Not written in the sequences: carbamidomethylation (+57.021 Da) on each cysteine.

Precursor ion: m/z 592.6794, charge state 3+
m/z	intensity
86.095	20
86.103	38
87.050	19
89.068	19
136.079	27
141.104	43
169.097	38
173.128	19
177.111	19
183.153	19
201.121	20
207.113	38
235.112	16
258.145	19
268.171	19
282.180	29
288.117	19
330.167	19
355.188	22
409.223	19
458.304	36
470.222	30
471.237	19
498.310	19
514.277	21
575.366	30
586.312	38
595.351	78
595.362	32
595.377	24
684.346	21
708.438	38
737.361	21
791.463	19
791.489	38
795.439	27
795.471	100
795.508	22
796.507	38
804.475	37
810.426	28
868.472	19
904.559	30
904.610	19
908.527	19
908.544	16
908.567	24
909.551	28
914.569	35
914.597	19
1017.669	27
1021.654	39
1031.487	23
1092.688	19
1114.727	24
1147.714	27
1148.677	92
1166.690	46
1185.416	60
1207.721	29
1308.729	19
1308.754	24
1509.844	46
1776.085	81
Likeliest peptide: PAVSITDALLSLHALVR [99%]
Chemical formula: C80H138N22O23
Intensity explained: 33%
Neutral mass: 1775.016 Da
Assigned peaks: 458.304 y4; 595.362 y5; 708.438 y6; 795.471 y7; 908.567 y8; 1021.654 y9; 1092.688 y10; 1207.721 y11; 1308.754 y12; 804.475 y15(2+); 169.097 b2; 684.346 b7; 868.472 b9; 595.351 y11-H2O(2+); 141.104 a2; 258.145 internal-AVS; 288.117 internal-TDA; 330.167 internal-ITD; 86.095 Imm-L/I

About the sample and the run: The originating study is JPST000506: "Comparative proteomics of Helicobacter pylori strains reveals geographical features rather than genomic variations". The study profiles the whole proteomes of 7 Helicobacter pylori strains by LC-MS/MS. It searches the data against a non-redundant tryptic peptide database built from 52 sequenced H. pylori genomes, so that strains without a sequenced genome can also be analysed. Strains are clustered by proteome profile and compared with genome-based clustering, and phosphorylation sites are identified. The sample: organism: Helicobacter pylori. The protease here was trypsin.